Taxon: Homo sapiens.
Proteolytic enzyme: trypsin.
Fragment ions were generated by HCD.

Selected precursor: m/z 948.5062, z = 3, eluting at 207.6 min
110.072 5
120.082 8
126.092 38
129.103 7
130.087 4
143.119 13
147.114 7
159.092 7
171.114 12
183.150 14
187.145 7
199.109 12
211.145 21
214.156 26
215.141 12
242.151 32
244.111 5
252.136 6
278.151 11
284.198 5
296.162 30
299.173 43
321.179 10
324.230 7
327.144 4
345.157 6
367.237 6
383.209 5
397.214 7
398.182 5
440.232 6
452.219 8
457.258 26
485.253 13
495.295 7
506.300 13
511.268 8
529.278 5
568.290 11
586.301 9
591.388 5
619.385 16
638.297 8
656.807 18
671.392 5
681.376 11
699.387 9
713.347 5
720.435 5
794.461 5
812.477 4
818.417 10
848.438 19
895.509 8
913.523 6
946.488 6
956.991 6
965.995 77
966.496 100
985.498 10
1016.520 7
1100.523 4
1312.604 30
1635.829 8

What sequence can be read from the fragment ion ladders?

Given a precursor m/z of 948.5062 and a charge of 3+, the neutral mass equals 2842.497 Da.

y-ion series, C-terminus onward, starting at 19.018 (water plus a proton):
y1 147.114: +128.096 = K
y3 321.179: +174.065 = maybe S + S
y4 452.219: +131.040 = M
y5 638.297: +186.078 = W
y7 848.438: +210.141 = a gap (could be L/I + P, in either order)
y8 985.498: +137.060 = H
y9 1100.523: +115.025 = D
y11 1312.604: +212.081 = a gap (could be D + P, in either order)
y? 1635.829: +323.225 = a gap, not read here
Spacing between the final y ion and MH+: 1207.68 = a gap, not read here

b ladder (N-terminus first), start = proton (1.007):
b? 171.114: +170.107 = a gap (could be A + V, or G + L/I, in either order)
b? 242.151: +71.037 = A
b? 299.173: +57.022 = G
b? 485.253: +186.080 = W
b? 586.301: +101.048 = T
b? 699.387: +113.086 = L/I
b? 812.477: +113.090 = L/I
b? 913.523: +101.046 = T

Given the precursor mass, the b ion at 913.523 and the y ion at 1635.829 break bonds that are 295.16 apart: a gap, not read here

The steps fix [170.107]AGWTLLT[295.16][323.225][212.081]DH[210.141]WM[174.065]K, where a mass stands for residues that they leave open. Each L may be isoleucine.

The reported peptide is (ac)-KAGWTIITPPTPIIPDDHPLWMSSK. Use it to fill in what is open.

170.107 Da is (ac)-K, whose residues add up to 170.106.
295.16 Da is PPT, whose residues add up to 295.153.
323.225 Da is PII, whose residues add up to 323.221.
212.081 Da is PD, whose residues add up to 212.080.
210.141 Da is PL, whose residues add up to 210.137.
174.065 Da is SS, whose residues add up to 174.064.
Whole peptide: calculated 2842.473 Da, measured 2842.497.

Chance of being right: 0.95
Fragment assignments:
110.072  immonium H
129.103  y1-H2O
130.087  y1-NH3
143.119  a1
147.114  y1
159.092  immonium W
171.114  b1
183.150  internal PI-CO
187.145  internal TI-CO
199.109  internal TP
211.145  internal PI
214.156  a2
215.141  internal TI
242.151  b2
244.111  internal GW
278.151  internal TPP-H2O
296.162  internal TPP
299.173  b3
321.179  y3
324.230  internal PII
345.157  internal GWT
452.219  y4
457.258  b8^2
485.253  b4
506.300  internal PPTPI
568.290  b5-H2O
586.301  b5
619.385  internal PPTPII
638.297  y5
656.807  y11^2
671.392  a6
681.376  b6-H2O
699.387  b6
713.347  y12^2
794.461  b7-H2O
812.477  b7
818.417  y14^2
848.438  y7
895.509  b8-H2O
913.523  b8
956.991  y17-H2O^2
965.995  y17^2
966.496  y17^2+i
985.498  y8
1016.520  y18^2
1100.523  y9
1312.604  y11
1635.829  y14